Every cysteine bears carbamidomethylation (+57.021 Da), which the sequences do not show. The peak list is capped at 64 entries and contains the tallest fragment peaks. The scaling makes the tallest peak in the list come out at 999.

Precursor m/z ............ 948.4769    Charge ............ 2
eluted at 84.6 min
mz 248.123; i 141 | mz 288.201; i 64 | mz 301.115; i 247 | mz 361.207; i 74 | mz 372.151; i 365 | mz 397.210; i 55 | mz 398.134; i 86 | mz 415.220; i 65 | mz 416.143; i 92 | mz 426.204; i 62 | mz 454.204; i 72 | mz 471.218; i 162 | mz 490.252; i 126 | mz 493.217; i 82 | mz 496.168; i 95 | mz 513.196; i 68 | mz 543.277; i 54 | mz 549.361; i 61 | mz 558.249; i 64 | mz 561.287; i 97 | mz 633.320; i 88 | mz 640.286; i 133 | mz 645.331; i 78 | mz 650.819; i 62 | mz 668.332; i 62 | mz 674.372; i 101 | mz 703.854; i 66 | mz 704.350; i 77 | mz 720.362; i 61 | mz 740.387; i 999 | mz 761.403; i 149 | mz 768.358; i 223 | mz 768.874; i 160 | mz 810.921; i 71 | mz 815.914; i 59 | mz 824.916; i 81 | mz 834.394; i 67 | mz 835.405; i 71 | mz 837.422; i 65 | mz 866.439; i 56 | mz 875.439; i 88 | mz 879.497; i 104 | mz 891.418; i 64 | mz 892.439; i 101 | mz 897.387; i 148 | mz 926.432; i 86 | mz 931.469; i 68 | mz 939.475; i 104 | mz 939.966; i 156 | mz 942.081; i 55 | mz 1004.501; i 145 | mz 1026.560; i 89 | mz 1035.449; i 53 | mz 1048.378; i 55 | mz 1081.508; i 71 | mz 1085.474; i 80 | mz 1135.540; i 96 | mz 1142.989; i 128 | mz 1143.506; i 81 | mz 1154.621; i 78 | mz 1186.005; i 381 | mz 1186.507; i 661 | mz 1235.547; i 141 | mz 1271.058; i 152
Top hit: LFDKESNGLMSLAELTQ [99%]
Modified residues: none | Calculated mass: 1894.9346 Da | Error: +2.4 ppm | Backbone bonds with an ion: 12 of 16 | Precursor neutral mass: 1894.939 Da | Termini: one end was not made by the enzyme
Fragment assignments:
y2: 248.123
y3: 361.207
int(AELT): 415.220
y4: 490.252
y5-H2O: 543.277
y5: 561.287
b5: 633.320
b12++: 668.332
y6: 674.372
b13++: 703.854
b13++ M+1: 704.350
b6: 720.362
y7: 761.403
b15-H2O++: 815.914
b15++: 824.916
b7: 834.394
b7 M+1: 835.405
b16-H2O++: 866.439
b16++: 875.439
b8: 891.418
y8: 892.439
precursor-H2O++: 939.475
precursor-NH3++: 939.966
b9: 1004.501
b10: 1135.540

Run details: Sample: Adineta vaga. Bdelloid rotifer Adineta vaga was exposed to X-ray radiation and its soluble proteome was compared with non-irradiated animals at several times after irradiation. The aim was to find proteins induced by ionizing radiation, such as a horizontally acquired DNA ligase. The proteins underwent trypsin digestion. Measured on timsTOF Pro.